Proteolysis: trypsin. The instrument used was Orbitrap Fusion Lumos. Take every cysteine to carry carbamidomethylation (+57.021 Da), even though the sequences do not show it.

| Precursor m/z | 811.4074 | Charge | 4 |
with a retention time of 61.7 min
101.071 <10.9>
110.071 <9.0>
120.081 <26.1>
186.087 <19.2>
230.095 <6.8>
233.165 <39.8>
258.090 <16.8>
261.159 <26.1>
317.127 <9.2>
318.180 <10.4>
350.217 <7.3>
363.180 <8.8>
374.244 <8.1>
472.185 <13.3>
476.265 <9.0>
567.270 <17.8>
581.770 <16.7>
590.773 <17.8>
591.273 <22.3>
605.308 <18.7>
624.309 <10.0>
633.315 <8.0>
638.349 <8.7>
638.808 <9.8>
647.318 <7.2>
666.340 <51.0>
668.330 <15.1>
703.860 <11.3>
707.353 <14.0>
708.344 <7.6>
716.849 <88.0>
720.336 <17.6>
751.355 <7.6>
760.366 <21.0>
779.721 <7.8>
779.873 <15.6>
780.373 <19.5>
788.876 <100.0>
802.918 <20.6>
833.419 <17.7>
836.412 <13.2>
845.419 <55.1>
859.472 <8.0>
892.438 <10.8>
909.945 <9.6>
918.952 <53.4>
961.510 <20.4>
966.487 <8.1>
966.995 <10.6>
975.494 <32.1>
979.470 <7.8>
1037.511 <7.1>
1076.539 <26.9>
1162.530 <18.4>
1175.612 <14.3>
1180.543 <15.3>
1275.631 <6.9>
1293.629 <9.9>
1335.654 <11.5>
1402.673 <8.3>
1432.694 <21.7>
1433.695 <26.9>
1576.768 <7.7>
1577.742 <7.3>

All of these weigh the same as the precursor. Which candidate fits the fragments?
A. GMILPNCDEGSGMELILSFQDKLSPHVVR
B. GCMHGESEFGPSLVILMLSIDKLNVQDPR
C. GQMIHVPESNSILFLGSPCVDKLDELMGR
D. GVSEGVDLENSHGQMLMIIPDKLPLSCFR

Choice C (GQMIHVPESNSILFLGSPCVDKLDELMGR).

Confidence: confident
Fragment matches: 101.071 imm Q, 110.071 imm H, 120.081 imm F, 186.087 b2, 230.095 internal-PC-CO, 233.165 internal-LF-CO, 258.090 internal-PC, 261.159 internal-LF, 317.127 b3, 318.180 internal-FLG, 350.217 internal-IHV, 363.180 y3, 374.244 internal-ILF, 472.185 internal-PCVD, 476.265 y4, 567.270 b5, 581.770 b11-H2O(2+), 590.773 b11(2+), 591.273 b11(2+)+i, 605.308 y5, 638.349 a6, 638.808 b12-NH3(2+), 647.318 b12(2+), 666.340 b6, 668.330 y11(2+), 703.860 b13(2+), 708.344 y12-NH3(2+), 716.849 y12(2+), 720.336 y6, 751.355 y13-H2O(2+), 760.366 y13(2+), 779.873 y14-H2O(2+), 780.373 y14-NH3(2+), 788.876 y14(2+), 833.419 y7, 836.412 y15-H2O(2+), 845.419 y15(2+), 892.438 b8, 909.945 y16-H2O(2+), 918.952 y16(2+), 961.510 y8, 966.487 y17-H2O(2+), 966.995 y17-H2O(2+)+i, 975.494 y17(2+), 979.470 b9, 1076.539 y9, 1162.530 b11-H2O, 1175.612 y10, 1180.543 b11, 1275.631 b12-H2O, 1293.629 b12, 1335.654 y11, 1432.694 y12, 1433.695 y12+i